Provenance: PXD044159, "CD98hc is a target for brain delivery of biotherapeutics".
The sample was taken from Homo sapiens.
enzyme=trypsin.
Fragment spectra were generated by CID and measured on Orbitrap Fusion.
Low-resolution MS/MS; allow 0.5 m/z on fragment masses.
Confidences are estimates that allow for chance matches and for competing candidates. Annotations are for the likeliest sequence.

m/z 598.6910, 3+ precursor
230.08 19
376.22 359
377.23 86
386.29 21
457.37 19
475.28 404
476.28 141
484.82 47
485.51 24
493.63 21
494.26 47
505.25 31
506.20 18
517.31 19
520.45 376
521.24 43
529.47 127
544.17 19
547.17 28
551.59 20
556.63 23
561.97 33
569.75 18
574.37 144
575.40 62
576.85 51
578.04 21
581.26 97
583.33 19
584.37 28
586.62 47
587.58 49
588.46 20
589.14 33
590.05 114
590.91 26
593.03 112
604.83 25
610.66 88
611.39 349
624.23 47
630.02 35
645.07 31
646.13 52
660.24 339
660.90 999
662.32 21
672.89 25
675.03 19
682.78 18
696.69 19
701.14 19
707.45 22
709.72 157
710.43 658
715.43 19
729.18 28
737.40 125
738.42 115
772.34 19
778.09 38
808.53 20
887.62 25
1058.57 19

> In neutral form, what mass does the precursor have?
Taking the proton mass 1.00728 off the m/z and then multiplying by 3 gives 1793.051 Da.

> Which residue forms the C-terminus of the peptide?
Lysine [K].

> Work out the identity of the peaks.
376.22: y1+ +K(+229.16), 475.28: y2+ +V, 574.37: y3+ +V, 737.40: y4+ +Y, 808.53: y5+ +A, 604.83: y8++ +WLT, 772.34: b5+, 529.47: b8++ +LTA, 610.66: b9++ +Y, 660.24: b10++ +V, 709.72: b11++ +V, 484.82: b7-H2O++, 520.45: b8-H2O++, 593.03: precursor-H2O+++, 377.23: y1+ 13C, 476.28: y2+ 13C, 575.40: y3+ 13C

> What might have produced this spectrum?
(+229.16)-APSTWLTAYVVK(+229.16) - 0.99

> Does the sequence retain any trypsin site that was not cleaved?
It has none.

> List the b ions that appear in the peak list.
b5, b8, b9, b10 and b11.